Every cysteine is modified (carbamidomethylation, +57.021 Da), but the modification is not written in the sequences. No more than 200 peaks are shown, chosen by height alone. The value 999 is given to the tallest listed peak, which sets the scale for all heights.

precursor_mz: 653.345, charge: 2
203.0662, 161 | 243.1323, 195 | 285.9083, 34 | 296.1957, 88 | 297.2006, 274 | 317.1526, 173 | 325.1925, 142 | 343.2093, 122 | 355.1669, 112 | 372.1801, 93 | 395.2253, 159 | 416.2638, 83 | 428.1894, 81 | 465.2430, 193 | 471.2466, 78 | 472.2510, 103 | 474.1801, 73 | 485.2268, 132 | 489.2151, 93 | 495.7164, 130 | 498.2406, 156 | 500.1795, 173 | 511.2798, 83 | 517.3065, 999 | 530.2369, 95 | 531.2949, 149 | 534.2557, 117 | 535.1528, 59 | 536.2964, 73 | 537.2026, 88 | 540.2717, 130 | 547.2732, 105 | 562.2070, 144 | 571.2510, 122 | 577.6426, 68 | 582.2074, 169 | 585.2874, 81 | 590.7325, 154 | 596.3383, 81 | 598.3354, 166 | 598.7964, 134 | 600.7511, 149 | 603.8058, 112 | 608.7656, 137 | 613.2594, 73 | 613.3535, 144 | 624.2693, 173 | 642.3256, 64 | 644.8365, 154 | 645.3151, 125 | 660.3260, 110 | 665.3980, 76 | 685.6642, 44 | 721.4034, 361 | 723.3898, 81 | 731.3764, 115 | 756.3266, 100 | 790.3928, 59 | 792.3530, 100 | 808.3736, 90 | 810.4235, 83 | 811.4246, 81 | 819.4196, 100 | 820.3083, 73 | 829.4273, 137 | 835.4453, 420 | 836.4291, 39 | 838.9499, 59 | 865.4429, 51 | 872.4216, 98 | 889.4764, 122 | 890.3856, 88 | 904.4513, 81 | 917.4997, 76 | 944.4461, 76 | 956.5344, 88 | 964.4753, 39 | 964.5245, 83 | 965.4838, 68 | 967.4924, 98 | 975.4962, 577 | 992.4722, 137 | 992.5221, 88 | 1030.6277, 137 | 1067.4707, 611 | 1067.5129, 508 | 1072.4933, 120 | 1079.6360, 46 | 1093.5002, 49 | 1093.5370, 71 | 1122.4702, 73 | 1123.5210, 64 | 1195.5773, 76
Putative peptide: VLEENGFTIQR
Estimated confidence: 99%
Modifications: none
Intensity explained: 21%
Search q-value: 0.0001
Protein's organism: Caulobacter vibrioides
Observed mass: 1304.675 Da
Peak annotations:
int. LEE 372.18
y3 416.26
b4 471.25
y4 517.31
y9²⁺ 547.27
b5 585.29
y10²⁺ 603.81
precursor-NH3²⁺ 644.84
y6 721.40
y7 835.45
b8-H2O 872.42
y8 964.48
y9 1093.54

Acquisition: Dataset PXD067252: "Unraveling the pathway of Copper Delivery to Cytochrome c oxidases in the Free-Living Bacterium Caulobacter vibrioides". Organism(s): Caulobacter vibrioides NA1000. Recorded for this sample: strain: NA1000; material: whole cells. The protease here was trypsin. Spectra were acquired on timsTOF Pro.